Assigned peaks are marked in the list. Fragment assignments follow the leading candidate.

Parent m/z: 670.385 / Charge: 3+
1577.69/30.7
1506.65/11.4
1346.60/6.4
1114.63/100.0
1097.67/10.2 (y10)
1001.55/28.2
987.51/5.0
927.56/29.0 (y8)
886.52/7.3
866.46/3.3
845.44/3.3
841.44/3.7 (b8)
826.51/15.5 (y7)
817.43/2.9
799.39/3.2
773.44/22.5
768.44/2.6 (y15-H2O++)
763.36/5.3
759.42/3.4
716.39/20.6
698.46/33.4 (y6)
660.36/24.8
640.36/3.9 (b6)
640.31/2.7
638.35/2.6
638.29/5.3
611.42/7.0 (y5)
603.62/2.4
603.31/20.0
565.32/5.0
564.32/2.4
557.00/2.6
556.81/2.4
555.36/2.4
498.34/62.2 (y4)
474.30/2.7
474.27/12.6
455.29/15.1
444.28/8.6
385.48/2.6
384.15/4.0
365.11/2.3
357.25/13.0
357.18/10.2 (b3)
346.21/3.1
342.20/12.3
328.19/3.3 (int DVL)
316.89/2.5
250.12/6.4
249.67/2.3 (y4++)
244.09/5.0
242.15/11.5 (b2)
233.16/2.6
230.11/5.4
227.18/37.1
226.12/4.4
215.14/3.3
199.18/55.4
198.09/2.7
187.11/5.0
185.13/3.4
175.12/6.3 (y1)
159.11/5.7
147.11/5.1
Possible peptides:
#1 LQDVLASNAGLTQSIPILR: 0.99
Modifications: none
Calculated monoisotopic mass: 2008.1317 Da
Intensity explained: 27%
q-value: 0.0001
From protein: Protein PRRC2B (Prrc2b, Q7TPM1)
Location: 1129-1147
Protein's organism: Mus musculus
Neutral mass: 2008.133 Da

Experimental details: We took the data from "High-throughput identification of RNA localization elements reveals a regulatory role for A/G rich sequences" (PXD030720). The biological source of the sample is Mus musculus. Experimental condition: material: RNA pull-down eluate from differentiated neuronal cell lysate; extract: desthiobiotinylated RNA affinity purification. For digestion, trypsin was used. Run on Q Exactive HF. The software merged each recognised isotope cluster into one peak at charge 1.